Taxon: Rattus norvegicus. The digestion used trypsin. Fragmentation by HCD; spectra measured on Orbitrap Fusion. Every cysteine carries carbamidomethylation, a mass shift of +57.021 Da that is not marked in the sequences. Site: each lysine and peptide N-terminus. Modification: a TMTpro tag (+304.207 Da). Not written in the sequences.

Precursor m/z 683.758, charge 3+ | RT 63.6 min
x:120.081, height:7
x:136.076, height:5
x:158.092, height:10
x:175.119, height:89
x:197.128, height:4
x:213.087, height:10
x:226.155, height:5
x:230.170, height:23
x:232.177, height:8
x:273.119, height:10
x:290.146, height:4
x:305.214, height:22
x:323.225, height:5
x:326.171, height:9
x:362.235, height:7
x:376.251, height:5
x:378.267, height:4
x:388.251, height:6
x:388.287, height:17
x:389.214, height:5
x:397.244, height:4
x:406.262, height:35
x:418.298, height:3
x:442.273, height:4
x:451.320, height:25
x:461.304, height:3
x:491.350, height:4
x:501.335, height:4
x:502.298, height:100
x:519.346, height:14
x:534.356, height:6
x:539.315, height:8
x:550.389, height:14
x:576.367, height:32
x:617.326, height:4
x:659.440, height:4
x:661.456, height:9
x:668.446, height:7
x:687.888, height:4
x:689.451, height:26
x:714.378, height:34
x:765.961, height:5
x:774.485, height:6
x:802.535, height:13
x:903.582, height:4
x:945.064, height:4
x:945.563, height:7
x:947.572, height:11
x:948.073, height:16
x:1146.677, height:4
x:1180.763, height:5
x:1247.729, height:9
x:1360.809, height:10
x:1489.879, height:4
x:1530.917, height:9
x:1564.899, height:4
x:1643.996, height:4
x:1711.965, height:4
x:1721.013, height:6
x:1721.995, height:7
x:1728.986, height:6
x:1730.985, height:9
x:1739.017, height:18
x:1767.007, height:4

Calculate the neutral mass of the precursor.
2048.252 Da, where the mass equals 3 times (m/z − 1.00728).

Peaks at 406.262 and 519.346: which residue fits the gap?
The observed gap, 113.084, agrees with the residue mass of leucine or isoleucine (L/I), 113.084.

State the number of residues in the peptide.
A total of 13 residues.

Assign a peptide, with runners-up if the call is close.
TIGILTKPDLVDR (prob. 0.99)

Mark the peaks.
y1-NH3+ 158.092; y1+ 175.119; internal PD 213.087; y2-NH3+ 273.119; y2+ 290.146; cleaved tag 305.214; internal PDL 326.171; a1+ 378.267; y3+ 389.214; b1+ 406.262; a2+ 491.350; b2-H2O+ 501.335; y4+ 502.298; b2+ 519.346; internal TK 534.356; b3+ 576.367; y5+ 617.326; b7-H2O++ 659.440; a4+ 661.456; b7++ 668.446; b4+ 689.451; y6+ 714.378; y11++ 765.961; b9++ 774.485; b5+ 802.535; b6+ 903.582; y7+ 1146.677; y8+ 1247.729; y9+ 1360.809; y11+ 1530.917; y12+ 1643.996

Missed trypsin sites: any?
No site was missed.

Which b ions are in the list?
b1, b2, b3, b4, b5, b6, b7 and b9.